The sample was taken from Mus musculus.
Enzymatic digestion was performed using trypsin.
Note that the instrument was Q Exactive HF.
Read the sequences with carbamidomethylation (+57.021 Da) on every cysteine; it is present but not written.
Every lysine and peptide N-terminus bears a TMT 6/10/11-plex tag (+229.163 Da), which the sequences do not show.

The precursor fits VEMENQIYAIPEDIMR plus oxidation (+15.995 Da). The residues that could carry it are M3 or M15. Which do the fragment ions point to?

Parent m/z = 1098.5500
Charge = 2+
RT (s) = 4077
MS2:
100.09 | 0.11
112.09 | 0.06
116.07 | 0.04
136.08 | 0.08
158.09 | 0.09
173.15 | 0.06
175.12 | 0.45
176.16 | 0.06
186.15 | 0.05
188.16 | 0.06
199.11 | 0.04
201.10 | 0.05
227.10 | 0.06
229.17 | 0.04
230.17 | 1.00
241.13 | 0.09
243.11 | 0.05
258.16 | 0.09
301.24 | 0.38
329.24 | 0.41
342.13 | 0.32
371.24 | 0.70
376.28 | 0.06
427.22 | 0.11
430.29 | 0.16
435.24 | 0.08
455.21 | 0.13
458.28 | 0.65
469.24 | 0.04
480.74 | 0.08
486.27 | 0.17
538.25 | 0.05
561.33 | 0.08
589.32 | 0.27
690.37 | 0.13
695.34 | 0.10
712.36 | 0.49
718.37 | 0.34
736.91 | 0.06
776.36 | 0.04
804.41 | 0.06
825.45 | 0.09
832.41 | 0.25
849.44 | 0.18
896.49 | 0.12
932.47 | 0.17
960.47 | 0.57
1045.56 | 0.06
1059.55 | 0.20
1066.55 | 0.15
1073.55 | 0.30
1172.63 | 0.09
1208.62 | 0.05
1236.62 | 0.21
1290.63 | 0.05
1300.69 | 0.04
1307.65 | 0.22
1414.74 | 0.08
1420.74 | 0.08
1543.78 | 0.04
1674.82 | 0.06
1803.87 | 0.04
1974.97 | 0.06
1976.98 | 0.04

With the modification at M15, the peptide reads VEMENQIYAIPEDIM[Oxidation]R. The assignment to M15 agrees with b4 at 718.37, b6 at 960.47 and b7 at 1073.55, while the assignment to M3 does not.

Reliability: very high, 99%
Peak annotations:
Imm-R-17: 112.09
Imm-Y: 136.08
y1-17: 158.09
y1: 175.12
internal PE-28: 199.11
internal PE: 227.10
tag ion: 230.17
internal NQ: 243.11
y2-64: 258.16
a1: 301.24
b1: 329.24
internal PED: 342.13
y3-64: 371.24
a2: 430.29
y3: 435.24
internal IPED: 455.21
b2: 458.28
y4-64: 486.27
a3: 561.33
b3: 589.32
a4: 690.37
y6-64: 712.36
b4: 718.37
y6: 776.36
a5: 804.41
y7-64: 825.45
b5: 832.41
y8-64: 896.49
a6: 932.47
b6: 960.47
a7: 1045.56
y9-64: 1059.55
p-64(2+): 1066.55
b7: 1073.55
y10-64: 1172.63
a8: 1208.62
b8: 1236.62
b9-17: 1290.63
y11-64: 1300.69
b9: 1307.65
y12-64: 1414.74
b10: 1420.74
y13-64: 1543.78
y14-64: 1674.82
y15-64: 1803.87